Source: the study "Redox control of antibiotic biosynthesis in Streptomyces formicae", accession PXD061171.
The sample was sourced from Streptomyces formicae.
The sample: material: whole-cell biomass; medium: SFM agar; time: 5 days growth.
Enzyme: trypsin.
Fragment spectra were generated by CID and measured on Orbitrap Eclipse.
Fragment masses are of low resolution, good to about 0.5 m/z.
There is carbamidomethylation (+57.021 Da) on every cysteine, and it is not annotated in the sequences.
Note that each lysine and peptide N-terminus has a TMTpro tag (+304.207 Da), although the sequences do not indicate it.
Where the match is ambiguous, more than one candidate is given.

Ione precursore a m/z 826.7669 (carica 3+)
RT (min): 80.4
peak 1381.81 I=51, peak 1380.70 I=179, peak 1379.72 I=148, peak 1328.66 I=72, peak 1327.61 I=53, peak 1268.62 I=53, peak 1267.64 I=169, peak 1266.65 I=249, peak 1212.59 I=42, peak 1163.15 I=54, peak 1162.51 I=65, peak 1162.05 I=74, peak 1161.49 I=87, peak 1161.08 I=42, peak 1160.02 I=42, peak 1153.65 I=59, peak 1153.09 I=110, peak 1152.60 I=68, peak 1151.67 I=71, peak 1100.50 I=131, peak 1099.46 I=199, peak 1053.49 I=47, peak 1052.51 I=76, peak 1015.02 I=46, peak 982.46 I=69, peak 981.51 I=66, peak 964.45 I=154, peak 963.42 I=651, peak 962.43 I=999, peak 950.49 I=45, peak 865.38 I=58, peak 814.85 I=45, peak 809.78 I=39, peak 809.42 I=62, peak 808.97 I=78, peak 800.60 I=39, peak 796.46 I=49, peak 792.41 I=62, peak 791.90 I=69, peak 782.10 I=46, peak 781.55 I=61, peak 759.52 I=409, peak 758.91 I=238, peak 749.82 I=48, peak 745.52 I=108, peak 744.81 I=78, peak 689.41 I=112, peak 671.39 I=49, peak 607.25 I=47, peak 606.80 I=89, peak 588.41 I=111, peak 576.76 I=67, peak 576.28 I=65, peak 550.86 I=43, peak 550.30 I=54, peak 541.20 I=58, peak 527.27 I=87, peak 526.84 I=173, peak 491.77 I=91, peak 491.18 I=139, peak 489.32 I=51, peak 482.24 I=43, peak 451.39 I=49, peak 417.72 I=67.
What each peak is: 865.38 y7, 962.43 y8 +P, 1099.46 y9 +H, 550.30 y9++, 1212.59 y10 +L, 606.80 y10++, 1327.61 y11 +D, 489.32 b2 +AL, 588.41 b3 +V, 689.41 b4 +T, 981.51 b6 +YE, 491.18 b6++, 1052.51 b7 +A, 526.84 b7++, 1151.67 b8 +V, 1266.65 b9 +D, 1379.72 b10 +L, 758.91 b11++ +H, 1153.09 b18++, 671.39 b4-H2O, 963.42 y8 isotope, 1053.49 b7 isotope, 1100.50 y9 isotope, 1267.64 b9 isotope
Rank 1: ALVTYEAVDLHPGVEEFER
Est. probability: 99%
Calculated monoisotopic mass: 2477.2763 Da; Bond coverage: 11 of 18; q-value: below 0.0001; Protein: Bifunctional glutamine synthetase adenylyltransferase/adenylyl-removing enzyme (glnE, A0A291Q631); Protein positions: 131-149; Protein's organism: Streptomyces formicae; Precursor neutral mass: 2477.279 Da